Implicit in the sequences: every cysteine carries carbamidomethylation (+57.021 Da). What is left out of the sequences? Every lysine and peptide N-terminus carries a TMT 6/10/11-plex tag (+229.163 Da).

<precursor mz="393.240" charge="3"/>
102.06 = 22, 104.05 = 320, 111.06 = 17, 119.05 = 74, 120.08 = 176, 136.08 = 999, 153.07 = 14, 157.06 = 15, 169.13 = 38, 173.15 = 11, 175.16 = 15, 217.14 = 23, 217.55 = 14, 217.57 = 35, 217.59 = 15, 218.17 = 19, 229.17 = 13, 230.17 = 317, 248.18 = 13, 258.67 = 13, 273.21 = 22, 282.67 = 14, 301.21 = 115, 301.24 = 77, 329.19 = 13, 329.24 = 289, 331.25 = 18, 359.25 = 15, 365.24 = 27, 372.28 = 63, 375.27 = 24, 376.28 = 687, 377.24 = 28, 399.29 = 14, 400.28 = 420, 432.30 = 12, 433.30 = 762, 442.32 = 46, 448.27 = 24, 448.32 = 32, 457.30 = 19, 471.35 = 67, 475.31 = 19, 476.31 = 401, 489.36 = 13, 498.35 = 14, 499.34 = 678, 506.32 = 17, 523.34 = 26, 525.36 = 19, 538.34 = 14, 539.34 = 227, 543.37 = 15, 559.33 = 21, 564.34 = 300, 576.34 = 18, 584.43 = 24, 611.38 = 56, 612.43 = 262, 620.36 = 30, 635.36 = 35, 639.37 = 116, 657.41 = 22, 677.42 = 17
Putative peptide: VGIDGMK
P(correct): 55%
Peak assignments: 376.28 (y1) | 564.34 (y3) | 282.67 (y3^2) | 329.24 (b1) | 499.34 (b3) | 359.25 (y1-NH3) | 301.24 (a1) | 471.35 (a3) | 104.05 (immonium M) | 230.17 (intact tag)

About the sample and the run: The sample was prepared from Rattus norvegicus. Recorded for this sample: material: adenohypophysis; multiplexed conditions: negative control and GnRH (gonadorelin) treated. The digest was prepared with trypsin. Run on Q Exactive HF, fragmented with HCD.